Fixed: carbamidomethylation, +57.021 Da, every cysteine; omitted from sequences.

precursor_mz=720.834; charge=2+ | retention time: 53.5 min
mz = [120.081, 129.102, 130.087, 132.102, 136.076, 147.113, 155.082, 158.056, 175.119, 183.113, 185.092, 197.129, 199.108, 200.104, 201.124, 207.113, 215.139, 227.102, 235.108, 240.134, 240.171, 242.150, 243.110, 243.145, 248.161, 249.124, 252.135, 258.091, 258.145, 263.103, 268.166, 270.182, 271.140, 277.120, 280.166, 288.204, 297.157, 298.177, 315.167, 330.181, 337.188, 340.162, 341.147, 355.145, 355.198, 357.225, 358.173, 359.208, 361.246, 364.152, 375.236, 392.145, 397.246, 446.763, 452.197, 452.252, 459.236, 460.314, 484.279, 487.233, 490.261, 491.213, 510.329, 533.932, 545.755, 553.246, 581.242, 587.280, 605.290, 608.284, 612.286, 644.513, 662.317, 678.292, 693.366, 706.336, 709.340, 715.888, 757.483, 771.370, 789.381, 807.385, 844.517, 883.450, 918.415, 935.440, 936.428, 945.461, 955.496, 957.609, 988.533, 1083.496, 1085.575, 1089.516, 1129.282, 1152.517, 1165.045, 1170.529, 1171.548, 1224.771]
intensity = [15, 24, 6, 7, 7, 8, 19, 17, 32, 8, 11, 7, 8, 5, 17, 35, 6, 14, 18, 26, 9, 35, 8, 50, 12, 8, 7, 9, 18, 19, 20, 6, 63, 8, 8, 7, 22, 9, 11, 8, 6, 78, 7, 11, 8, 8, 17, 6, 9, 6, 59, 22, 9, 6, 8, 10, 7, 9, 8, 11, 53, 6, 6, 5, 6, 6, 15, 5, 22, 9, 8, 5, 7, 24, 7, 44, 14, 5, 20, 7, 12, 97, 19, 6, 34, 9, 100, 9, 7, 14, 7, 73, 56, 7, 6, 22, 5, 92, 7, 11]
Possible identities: {"[+43.0058]-GGLSFETTDDSLR": "almost certain, 99%"}
Modifications: carbamylation on the N-terminus
Chemical formula: C59H93N17O25
Theoretical neutral mass: 1439.6529 Da
Bond coverage: 11 of 12
Taxon: Homo sapiens
Ion assignments: 120.08: imm(F), 158.06: b2, 175.12: y1, 183.11: LS-H2O internal, 201.12: LS internal, 207.11: SF-CO internal, 235.11: SF internal, 240.13: GLS-H2O internal, 243.15: a3, 249.12: FE-CO internal, 258.15: GLS internal, 271.14: b3, 277.12: FE internal, 288.20: y2, 340.16: b4-H2O, 357.23: y3-H2O, 358.17: b4, 364.15: SFE internal, 375.24: y3, 487.23: b5-H2O, 490.26: y4, 587.28: y5-H2O, 605.29: y5, 706.34: y6, 789.38: y7-H2O, 807.39: y7, 918.42: y8-H2O, 936.43: y8, 1083.50: y9, 1152.52: y10-H2O, 1170.53: y10

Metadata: Organism(s): Homo sapiens. Conditions of this sample: clinical group: histologically normal; time: adult; material: monocytes; extract: basic reversed-phase peptide fractionation; method: basic reversed-phase fractionation, LTQ Orbitrap Elite; fraction: 22. Acquired with HCD fragmentation.